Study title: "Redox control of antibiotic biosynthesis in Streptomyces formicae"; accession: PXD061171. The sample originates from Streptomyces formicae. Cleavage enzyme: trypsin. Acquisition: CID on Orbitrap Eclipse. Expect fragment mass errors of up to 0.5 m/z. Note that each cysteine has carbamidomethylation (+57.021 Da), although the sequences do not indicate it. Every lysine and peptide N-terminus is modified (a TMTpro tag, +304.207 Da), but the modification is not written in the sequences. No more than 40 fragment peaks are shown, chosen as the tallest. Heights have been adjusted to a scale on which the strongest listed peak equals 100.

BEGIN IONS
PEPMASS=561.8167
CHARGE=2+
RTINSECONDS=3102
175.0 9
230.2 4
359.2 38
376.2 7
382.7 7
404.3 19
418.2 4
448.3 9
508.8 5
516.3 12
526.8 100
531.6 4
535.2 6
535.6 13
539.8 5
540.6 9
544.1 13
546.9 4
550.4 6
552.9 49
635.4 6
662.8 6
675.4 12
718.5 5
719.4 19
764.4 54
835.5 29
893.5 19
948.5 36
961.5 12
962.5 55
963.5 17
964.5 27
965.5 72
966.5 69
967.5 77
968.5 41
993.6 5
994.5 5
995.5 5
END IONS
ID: VCAEALR - fairly high, 95%
Elemental formula: C41[13C]7H84N12[15N]2O14S | Bond coverage: 5 of 6 | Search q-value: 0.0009 | Taxon: Streptomyces formicae | Observed mass: 1121.619 Da
Peak labels: 175.0 y1; 359.2 y3; 376.2 a1; 404.3 b1; 552.9 p-H2O 2+; 635.4 b3; 719.4 y6; 764.4 b4; 835.5 b5; 948.5 b6